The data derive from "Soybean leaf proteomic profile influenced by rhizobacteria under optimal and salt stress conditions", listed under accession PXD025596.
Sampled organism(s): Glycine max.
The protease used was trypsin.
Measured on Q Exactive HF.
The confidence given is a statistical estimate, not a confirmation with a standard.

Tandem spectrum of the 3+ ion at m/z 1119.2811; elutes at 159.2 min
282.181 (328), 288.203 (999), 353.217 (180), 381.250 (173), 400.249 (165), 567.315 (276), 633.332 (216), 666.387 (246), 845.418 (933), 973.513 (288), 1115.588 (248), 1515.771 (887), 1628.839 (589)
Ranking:
  VVSQYSTLLAPLAVDAVLSVVDAAKPDMVDLR: 60%
What each peak is: 288.203: y2 | 633.332: y5 | 845.418: y7 | 973.513: y8 | 1115.588: y10 | 1515.771: y14 | 282.181: internal LAP | 353.217: internal APLA | 381.250: internal PLAV | 567.315: internal PLAVDA